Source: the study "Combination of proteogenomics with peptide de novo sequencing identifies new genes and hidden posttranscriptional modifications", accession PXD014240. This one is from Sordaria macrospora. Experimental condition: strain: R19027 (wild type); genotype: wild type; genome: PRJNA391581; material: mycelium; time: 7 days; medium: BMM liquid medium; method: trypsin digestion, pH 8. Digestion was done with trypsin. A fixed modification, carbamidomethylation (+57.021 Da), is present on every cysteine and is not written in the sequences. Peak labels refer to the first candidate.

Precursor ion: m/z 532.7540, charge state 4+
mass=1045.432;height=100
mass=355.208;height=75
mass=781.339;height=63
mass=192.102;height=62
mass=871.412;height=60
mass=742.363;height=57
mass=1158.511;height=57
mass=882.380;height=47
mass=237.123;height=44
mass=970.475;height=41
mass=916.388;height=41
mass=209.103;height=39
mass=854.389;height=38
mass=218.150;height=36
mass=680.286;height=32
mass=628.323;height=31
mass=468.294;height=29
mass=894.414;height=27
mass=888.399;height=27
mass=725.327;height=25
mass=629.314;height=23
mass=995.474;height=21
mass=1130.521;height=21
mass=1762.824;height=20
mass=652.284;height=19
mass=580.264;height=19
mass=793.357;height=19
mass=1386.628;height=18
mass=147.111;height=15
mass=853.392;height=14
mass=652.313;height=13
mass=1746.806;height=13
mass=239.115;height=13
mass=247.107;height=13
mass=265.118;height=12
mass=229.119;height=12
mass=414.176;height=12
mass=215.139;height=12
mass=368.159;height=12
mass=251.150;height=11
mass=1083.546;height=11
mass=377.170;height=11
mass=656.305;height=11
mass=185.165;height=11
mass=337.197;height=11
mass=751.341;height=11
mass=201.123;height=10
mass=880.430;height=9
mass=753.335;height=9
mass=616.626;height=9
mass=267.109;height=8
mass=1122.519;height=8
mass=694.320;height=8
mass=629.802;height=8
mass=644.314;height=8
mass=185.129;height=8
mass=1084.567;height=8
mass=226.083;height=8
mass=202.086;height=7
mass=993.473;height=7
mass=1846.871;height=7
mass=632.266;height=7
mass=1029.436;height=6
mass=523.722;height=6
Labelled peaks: y1 +K 147.111, y2 +A 218.150, y3 +H 355.208, y4 +I 468.294, y5 +C 628.323, y6 +N 742.363, y7 +E 871.412, y8 +V 970.475, y9 +L 1083.546, y14 1762.824, b2 +YT 265.118, b5 +THE 632.266, b7 +FH 916.388, b8 +E 1045.432, b9 +L 1158.511, b11 +VE 1386.628, y2-17 201.123, y3-18 337.197, y6-17 725.327, y7-18 853.392, y7-17 854.389, y15-17 1846.871, b2-18 247.107, a2 237.123, a7 888.399, a9 1130.521, HA internal 209.103, VE internal 229.119, TH internal 239.115, IH internal 251.150, HE internal 267.109, HEF internal 414.176
Match: YTTHEFHELVENCIHAK (99%)
Modified residues: only the fixed ones; Elemental formula: C94H138N26O29S; Share of listed intensity explained: 63%; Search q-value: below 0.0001; Stretches of unproven order: Y1-T2, H4-E5, F6-H7